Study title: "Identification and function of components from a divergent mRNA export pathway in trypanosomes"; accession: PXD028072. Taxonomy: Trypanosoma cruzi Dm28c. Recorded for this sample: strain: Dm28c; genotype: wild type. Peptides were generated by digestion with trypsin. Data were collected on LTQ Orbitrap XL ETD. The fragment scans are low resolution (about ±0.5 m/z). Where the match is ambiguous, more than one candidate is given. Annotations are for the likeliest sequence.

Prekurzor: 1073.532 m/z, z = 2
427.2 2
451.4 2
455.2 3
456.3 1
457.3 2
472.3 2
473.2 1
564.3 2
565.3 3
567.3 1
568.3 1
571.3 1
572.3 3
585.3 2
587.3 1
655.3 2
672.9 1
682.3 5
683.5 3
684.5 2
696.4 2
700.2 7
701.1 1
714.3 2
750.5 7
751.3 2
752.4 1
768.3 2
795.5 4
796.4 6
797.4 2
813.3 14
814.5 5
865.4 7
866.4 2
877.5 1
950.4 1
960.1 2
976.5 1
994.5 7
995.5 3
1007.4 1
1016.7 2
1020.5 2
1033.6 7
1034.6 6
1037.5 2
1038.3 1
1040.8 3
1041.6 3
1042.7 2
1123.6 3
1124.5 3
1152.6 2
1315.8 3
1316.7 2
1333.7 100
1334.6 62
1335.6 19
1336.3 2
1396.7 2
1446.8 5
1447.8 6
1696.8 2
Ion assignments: 750.5 y(6); 865.4 y(7); 994.5 y(8); 1123.6 y(9); 1333.7 y(11); 1446.8 y(12); 572.3 b(5); 700.2 b(6); 813.3 b(7); 1315.8 y(11)-18; 682.3 b(6)-18; 795.5 b(7)-18; 796.4 b(7)-17; 1124.5 a(10); 701.1 b(6)+i; 751.3 y(6)+i; 797.4 b(7)-17+i; 814.5 b(7)+i; 866.4 y(7)+i; 1334.6 y(11)+i
Potential peptides:
  VEIDDQIPLEEDGELYIR (0.99)
Modified residues: none
Molecular formula: C94H148N22O35
Cleavages seen: 7 of 17
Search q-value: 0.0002
Protein match: Calpain-like cysteine peptidase (TCDM_09597, V5BE45)
Position in protein: 88-105
Measured neutral mass: 2145.049 Da
Residues the ladder does not order: V1-D5, P8-L9, G13-R18